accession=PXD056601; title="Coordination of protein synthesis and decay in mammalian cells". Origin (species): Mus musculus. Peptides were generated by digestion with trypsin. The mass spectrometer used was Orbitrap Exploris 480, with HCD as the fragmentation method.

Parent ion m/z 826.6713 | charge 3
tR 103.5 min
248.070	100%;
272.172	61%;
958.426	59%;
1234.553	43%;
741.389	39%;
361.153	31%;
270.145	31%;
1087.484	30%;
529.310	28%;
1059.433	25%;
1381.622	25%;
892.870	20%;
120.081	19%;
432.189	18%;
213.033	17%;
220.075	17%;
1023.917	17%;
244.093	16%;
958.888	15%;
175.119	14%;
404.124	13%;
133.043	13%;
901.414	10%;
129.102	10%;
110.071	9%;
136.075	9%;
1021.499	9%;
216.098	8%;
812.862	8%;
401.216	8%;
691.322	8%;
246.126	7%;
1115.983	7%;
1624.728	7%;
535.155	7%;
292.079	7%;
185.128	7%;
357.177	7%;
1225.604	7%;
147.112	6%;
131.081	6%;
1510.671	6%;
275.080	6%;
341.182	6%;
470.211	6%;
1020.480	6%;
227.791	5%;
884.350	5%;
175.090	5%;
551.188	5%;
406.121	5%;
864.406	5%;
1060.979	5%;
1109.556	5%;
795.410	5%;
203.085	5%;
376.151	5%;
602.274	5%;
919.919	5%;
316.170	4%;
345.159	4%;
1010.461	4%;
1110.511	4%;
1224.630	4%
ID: SC[Carbamidomethyl]IAMMC[Carbamidomethyl]NEFFEGC[Carbamidomethyl]PDKEPR [99%]
PTMs: carbamidomethylation on C2, carbamidomethylation on C7 and carbamidomethylation on C14
Monoisotopic mass: 2476.9942 Da
Matched intensity: 77%
Bonds covered: 16 of 19
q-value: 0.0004
From protein: Protein S100-A4 (S100a4, P07091)
Position in protein: 80-99
Protein's organism: Mus musculus
Peptide ends: one end was not made by the enzyme
Identified fragments:
120.081  imm F
133.043  imm C(cam)
175.090  internal AM-28
175.119  y1
185.128  internal IA
203.085  internal AM
216.098  internal NE-28
220.075  a2
244.093  internal NE
248.070  b2
272.172  y2
275.080  internal C[Carbamidomethyl]N
292.079  internal MC[Carbamidomethyl]
316.170  internal IAM
341.182  internal PDK
345.159  internal C[Carbamidomethyl]IA
361.153  b3
401.216  y3
404.124  internal C[Carbamidomethyl]NE
406.121  internal MC[Carbamidomethyl]N
432.189  b4
529.310  y4
691.322  y11(2+)
741.389  y6
812.862  y13(2+)
884.350  y14-17(2+)
892.870  y14(2+)
901.414  y7
958.426  y8
1023.917  y16(2+)
1059.433  y17(2+)
1087.484  y9
1115.983  y18(2+)
1234.553  y10
1381.622  y11
1510.671  y12
1624.728  y13